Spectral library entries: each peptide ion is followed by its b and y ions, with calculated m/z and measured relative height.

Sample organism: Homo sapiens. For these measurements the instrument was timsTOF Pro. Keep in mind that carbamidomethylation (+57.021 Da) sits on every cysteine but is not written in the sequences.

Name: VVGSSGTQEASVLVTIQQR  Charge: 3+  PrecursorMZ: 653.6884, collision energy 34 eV
199.144 (15) [b2] / 303.178 (12) [y2] / 343.198 (18) [b4] / 430.230 (10) [b5] / 431.236 (22) [y3] / 544.320 (42) [y4] / 588.299 (14) [b7] / 645.368 (100) [y5] / 716.357 (15) [b8] / 744.436 (66) [y6]
765.418 (14) [y14++] / 845.400 (12) [b9] / 857.520 (40) [y7] / 916.437 (8) [b10] / 930.495 (15) [y18++] / 956.589 (16) [y8] / 1003.469 (27) [b11] / 1043.621 (11) [y9] / 1102.537 (10) [b12] / 1114.658 (11) [y10]
1215.622 (11) [b13] / 1243.700 (12) [y11] / 1371.759 (5) [y12]

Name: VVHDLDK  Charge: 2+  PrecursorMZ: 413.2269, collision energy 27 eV
375.224 (65) [y3] / 451.230 (38) [b4] / 490.251 (20) [y4] / 627.310 (100) [y5] / 726.378 (75) [y6]

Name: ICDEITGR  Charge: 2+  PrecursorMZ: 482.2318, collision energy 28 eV
274.122 (22) [b2] / 333.188 (12) [y3] / 389.149 (30) [b3] / 446.272 (26) [y4] / 575.315 (38) [y5] / 690.342 (100) [y6] / 850.372 (13) [y7]

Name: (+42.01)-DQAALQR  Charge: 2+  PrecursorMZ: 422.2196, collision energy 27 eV
286.103 (72) [b2] / 303.178 (72) [y2] / 416.262 (41) [y3] / 428.178 (82) [b4] / 487.299 (100) [y4] / 558.336 (80) [y5] / 669.320 (62) [b6]

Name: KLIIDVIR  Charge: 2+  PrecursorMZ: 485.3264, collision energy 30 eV
288.203 (12) [y2] / 355.270 (5) [b3] / 387.271 (18) [y3] / 468.354 (20) [b4] / 502.298 (24) [y4] / 583.381 (21) [b5] / 615.382 (81) [y5] / 682.450 (18) [b6] / 728.466 (100) [y6] / 841.551 (37) [y7]

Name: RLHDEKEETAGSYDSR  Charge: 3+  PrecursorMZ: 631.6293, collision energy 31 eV
262.151 (93) [y2] / 326.164 (35) [b5++] / 428.693 (52) [y8++] / 454.733 (69) [b7++] / 519.254 (67) [b8++] / 522.278 (30) [b4] / 540.241 (64) [y4] / 569.778 (55) [b9++] / 605.297 (100) [b10++] / 627.273 (25) [y5]
633.807 (44) [b11++] / 651.321 (52) [b5] / 684.295 (37) [y6] / 686.305 (30) [y12++] / 743.818 (25) [y13++] / 755.332 (47) [y7] / 779.416 (44) [b6] / 816.368 (44) [b14++] / 856.380 (10) [y8] / 859.884 (40) [b15++]
908.458 (24) [b7] / 985.422 (12) [y9] / 1037.501 (43) [b8] / 1114.465 (27) [y10] / 1209.586 (5) [b10] / 1242.560 (32) [y11]

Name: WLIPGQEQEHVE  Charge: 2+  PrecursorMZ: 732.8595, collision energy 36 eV
300.171 (100) [b2] / 510.307 (77) [b4] / 952.489 (44) [b8] / 955.412 (62) [y8] / 1052.464 (21) [y9] / 1165.548 (22) [y10]

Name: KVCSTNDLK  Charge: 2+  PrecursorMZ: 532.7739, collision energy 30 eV
260.197 (83) [y2] / 489.267 (62) [y4] / 677.346 (92) [y6] / 690.324 (100) [b6] / 805.351 (58) [b7] / 837.377 (90) [y7] / 936.445 (62) [y8]

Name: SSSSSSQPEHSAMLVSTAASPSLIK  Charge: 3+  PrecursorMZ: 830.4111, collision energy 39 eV
557.366 (89) [y5] / 586.744 (100) [b12++] / 644.398 (41) [y6] / 651.258 (54) [b7] / 652.265 (35) [b13++] / 708.807 (70) [b14++] / 715.435 (51) [y7] / 748.311 (64) [b8] / 786.472 (78) [y8] / 887.520 (63) [y9]
919.988 (29) [y18++] / 974.552 (85) [y10] / 1027.533 (68) [y20++] / 1071.049 (8) [y21++] / 1101.444 (14) [b11] / 1158.081 (65) [y23++] / 1172.481 (28) [b12] / 1186.704 (48) [y12] / 1303.522 (32) [b13] / 1416.606 (32) [b14]

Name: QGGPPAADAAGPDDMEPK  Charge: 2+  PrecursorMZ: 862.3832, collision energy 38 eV
340.162 (100) [b4] / 373.208 (38) [y3] / 504.249 (76) [y4] / 508.251 (84) [b6] / 619.276 (64) [y5] / 694.315 (68) [b8] / 765.353 (63) [b9] / 836.390 (74) [b10] / 888.377 (40) [y8] / 959.414 (15) [y9]
1030.451 (64) [y10] / 1145.478 (39) [y11] / 1216.515 (66) [y12] / 1287.552 (54) [y13] / 1480.601 (47) [b16]

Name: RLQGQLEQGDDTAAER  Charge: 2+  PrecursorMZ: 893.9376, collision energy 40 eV
547.283 (79) [y5] / 662.310 (42) [y6] / 825.458 (74) [b7] / 962.417 (100) [y9] / 1125.565 (62) [b10]

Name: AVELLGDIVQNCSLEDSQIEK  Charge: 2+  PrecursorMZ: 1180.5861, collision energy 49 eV
300.155 (38) [b3] / 389.239 (46) [y3] / 413.239 (97) [b4] / 517.298 (22) [y4] / 526.324 (37) [b5] / 583.345 (47) [b6] / 604.330 (42) [y5] / 698.372 (100) [b7] / 719.357 (37) [y6] / 811.456 (77) [b8]
848.400 (38) [y7] / 910.524 (78) [b9] / 961.484 (40) [y8] / 1038.583 (45) [b10] / 1048.516 (33) [y9] / 1152.626 (33) [b11] / 1208.546 (26) [y10] / 1312.657 (16) [b12] / 1322.589 (32) [y11] / 1450.648 (60) [y12]
1549.716 (26) [y13]

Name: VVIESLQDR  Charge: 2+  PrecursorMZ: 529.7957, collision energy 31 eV
290.146 (3) [y2] / 312.228 (2) [b3] / 418.204 (8) [y3] / 441.271 (3) [b4] / 528.303 (2) [b5] / 531.289 (15) [y4] / 618.321 (33) [y5] / 641.387 (2) [b6] / 747.363 (100) [y6] / 860.447 (100) [y7]
959.516 (17) [y8]